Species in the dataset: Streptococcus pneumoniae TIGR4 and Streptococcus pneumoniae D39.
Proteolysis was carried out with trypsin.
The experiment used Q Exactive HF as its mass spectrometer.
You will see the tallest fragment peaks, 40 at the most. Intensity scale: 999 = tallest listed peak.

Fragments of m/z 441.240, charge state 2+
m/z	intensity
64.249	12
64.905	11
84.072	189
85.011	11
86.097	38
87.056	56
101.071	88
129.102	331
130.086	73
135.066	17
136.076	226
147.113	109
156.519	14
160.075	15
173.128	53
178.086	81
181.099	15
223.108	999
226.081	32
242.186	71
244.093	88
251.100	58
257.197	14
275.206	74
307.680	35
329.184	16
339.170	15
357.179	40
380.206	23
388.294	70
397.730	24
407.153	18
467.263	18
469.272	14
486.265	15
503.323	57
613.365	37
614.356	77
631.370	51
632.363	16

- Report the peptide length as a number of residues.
  It contains 7 residues.

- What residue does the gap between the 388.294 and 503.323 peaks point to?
  The interval measures 115.029 and matches aspartate (D), residue mass 115.027.

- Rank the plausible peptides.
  {"SYQDLKK": "confident"}

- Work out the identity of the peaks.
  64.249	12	none
64.905	11	none
84.072	189	none
85.011	11	none
86.097	38	L/I immonium
87.056	56	none
101.071	88	Q immonium
129.102	331	y1-H2O+
130.086	73	y1-NH3+
135.066	17	none
136.076	226	Y immonium
147.113	109	y1+
156.519	14	none
160.075	15	none
173.128	53	none
178.086	81	none
181.099	15	none
223.108	999	a2+
226.081	32	none
242.186	71	internal-LK
244.093	88	internal-QD
251.100	58	b2+
257.197	14	y2-H2O+
275.206	74	y2+
307.680	35	y5-NH3++
329.184	16	none
339.170	15	none
357.179	40	internal-QDL
380.206	23	none
388.294	70	y3+
397.730	24	y6++
407.153	18	none
467.263	18	none
469.272	14	none
486.265	15	none
503.323	57	y4+
613.365	37	y5-H2O+
614.356	77	y5-NH3+
631.370	51	y5+
632.363	16	none

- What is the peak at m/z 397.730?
  The peak at m/z 397.730 is assigned to y6++, which represents the last 6 residues (YQDLKK), charge 2+.